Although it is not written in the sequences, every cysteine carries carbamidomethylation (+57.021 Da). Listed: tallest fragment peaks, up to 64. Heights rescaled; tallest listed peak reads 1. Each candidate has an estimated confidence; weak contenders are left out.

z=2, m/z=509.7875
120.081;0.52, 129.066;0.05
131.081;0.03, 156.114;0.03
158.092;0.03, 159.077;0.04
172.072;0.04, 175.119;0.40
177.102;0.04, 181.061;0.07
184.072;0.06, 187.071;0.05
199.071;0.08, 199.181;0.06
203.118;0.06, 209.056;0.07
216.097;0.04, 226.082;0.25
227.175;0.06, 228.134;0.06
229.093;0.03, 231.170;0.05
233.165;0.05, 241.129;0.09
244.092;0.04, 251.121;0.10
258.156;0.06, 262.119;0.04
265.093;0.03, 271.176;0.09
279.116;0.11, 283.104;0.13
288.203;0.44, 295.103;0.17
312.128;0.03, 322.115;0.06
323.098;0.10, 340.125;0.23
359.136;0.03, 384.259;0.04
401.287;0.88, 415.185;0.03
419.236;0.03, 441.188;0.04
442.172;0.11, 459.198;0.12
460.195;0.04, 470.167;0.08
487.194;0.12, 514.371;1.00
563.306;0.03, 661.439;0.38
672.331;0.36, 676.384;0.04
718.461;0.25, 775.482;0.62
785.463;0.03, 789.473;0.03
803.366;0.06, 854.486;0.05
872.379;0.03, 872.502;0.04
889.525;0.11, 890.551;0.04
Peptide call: ENGGFLLLR 0.99
PTMs: none
Formula: C46H75N13O13
Calculated monoisotopic mass: 1017.5607 Da
Precursor mass error: -0.3 ppm
Intensity explained: 69%
Backbone bonds with an ion: 8 of 8
Neutral mass: 1017.560 Da
Residues the ladder does not order: none
Fragment assignments:
120.081;0.52 <imm. F>, 129.066;0.05 <?>
131.081;0.03 <?>, 156.114;0.03 <?>
158.092;0.03 <y1-NH3>, 159.077;0.04 <?>
172.072;0.04 <int NG>, 175.119;0.40 <y1>
177.102;0.04 <?>, 181.061;0.07 <?>
184.072;0.06 <?>, 187.071;0.05 <?>
199.071;0.08 <?>, 199.181;0.06 <int LL-CO>
203.118;0.06 <?>, 209.056;0.07 <?>
216.097;0.04 <a2>, 226.082;0.25 <b2-H2O>
227.175;0.06 <int LL>, 228.134;0.06 <?>
229.093;0.03 <int NGG>, 231.170;0.05 <?>
233.165;0.05 <?>, 241.129;0.09 <?>
244.092;0.04 <b2>, 251.121;0.10 <?>
258.156;0.06 <?>, 262.119;0.04 <int GGF>
265.093;0.03 <?>, 271.176;0.09 <y2-NH3>
279.116;0.11 <?>, 283.104;0.13 <b3-H2O>
288.203;0.44 <y2>, 295.103;0.17 <?>
312.128;0.03 <?>, 322.115;0.06 <?>
323.098;0.10 <?>, 340.125;0.23 <b4-H2O>
359.136;0.03 <?>, 384.259;0.04 <y3-NH3>
401.287;0.88 <y3>, 415.185;0.03 <?>
419.236;0.03 <?>, 441.188;0.04 <?>
442.172;0.11 <?>, 459.198;0.12 <?>
460.195;0.04 <?>, 470.167;0.08 <?>
487.194;0.12 <b5-H2O>, 514.371;1.00 <y4>
563.306;0.03 <?>, 661.439;0.38 <y5>
672.331;0.36 <?>, 676.384;0.04 <?>
718.461;0.25 <y6>, 775.482;0.62 <y7>
785.463;0.03 <?>, 789.473;0.03 <?>
803.366;0.06 <?>, 854.486;0.05 <?>
872.379;0.03 <?>, 872.502;0.04 <y8-NH3>
889.525;0.11 <y8>, 890.551;0.04 <?>

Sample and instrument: Derived from Homo sapiens. Fragmentation type: HCD.